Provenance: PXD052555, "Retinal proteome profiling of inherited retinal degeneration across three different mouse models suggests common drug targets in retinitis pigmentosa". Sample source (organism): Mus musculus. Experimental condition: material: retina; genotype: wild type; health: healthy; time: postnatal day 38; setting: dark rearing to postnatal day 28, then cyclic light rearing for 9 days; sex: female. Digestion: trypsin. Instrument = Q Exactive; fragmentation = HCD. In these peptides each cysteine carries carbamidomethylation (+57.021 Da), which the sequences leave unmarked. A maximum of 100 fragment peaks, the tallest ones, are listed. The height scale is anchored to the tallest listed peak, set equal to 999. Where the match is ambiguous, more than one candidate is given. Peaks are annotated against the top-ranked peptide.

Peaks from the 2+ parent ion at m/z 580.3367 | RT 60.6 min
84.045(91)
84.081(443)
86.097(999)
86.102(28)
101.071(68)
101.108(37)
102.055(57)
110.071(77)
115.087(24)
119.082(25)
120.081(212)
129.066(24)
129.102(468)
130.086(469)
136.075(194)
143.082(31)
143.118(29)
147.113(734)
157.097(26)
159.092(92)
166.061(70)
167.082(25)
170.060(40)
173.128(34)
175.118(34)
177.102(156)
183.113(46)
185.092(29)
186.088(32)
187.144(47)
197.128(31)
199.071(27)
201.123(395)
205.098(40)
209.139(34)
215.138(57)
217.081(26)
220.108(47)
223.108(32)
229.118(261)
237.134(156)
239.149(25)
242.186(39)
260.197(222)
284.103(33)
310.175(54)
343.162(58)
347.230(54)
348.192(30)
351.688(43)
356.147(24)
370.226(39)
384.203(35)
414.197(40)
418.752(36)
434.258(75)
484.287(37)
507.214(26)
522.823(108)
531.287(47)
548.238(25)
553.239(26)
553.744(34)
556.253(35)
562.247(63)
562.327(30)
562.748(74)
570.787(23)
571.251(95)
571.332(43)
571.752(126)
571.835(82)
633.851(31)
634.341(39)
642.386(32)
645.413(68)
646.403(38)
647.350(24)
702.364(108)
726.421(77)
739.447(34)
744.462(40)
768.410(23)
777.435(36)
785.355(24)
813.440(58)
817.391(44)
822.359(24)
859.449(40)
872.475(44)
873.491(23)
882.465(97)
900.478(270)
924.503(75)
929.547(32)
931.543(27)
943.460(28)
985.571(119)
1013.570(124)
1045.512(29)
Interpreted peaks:
147.113 y1
260.197 y2
347.230 y3
434.258 y4
931.543 y8
522.823 y9(2+)
229.118 b2
484.287 b4
726.421 b6
813.440 b7
900.478 b8
1013.570 b9
129.102 y1-18
130.086 y1-17
242.186 y2-18
310.175 b3-18
882.465 b8-18
201.123 a2
985.571 a9
571.332 precursor-18(2+)
199.071 internal ES-18
217.081 internal ES
84.045 imm. E-18
84.081 imm. K-17
86.097 imm. L/I
101.108 imm. K
102.055 imm. E
Rank 1: DIVRLESSIK - 0.99
Modified residues: none | Calculated monoisotopic mass: 1158.6608 Da | Share of listed intensity explained: 60% | Backbone bonds with an ion: 7 of 9 | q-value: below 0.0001 | Protein match: Syntaxin-3 (Stx3, Q64704) | Location: 200-209